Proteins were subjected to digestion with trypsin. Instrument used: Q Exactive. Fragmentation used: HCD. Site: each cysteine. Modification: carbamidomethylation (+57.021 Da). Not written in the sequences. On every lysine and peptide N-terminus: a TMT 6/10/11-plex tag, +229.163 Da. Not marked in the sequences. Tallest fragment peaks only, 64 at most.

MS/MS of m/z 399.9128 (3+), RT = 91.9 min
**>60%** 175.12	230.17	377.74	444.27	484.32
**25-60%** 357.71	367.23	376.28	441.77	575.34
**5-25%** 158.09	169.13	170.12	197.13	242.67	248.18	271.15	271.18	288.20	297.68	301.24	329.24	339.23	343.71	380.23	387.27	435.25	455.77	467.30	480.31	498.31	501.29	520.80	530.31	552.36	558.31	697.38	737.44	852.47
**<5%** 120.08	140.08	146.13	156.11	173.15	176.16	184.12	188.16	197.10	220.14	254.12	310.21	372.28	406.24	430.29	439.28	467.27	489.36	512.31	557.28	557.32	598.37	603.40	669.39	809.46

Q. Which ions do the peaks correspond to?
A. 484.32: y4, 377.74: y7++, 230.17: tag ion, 175.12: y1, 444.27: b2, 357.71: b5++, 455.77: b7++, 558.31: b4, 169.13: PV-CO internal, 271.18: y2-NH3, 501.29: b3, 329.24: b1, 158.09: y1-NH3, 242.67: y4++, 387.27: y3, 852.47: y8-NH3, 288.20: y2, 697.38: b5-NH3, 435.25: y8++, 197.13: PV internal, 301.24: a1, 737.44: y7-NH3, 271.15: GGR internal, 530.31: a4, 467.30: y4-NH3, 310.21: PVL internal, 512.31: b8++, 406.24: b6++

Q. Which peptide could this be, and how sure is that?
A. VN[Deamidated]GGRPVLR [firm, 99%]

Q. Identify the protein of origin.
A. Basement membrane-specific heparan sulfate proteoglycan core protein (HSPG2, P98160), residues 4029 to 4037.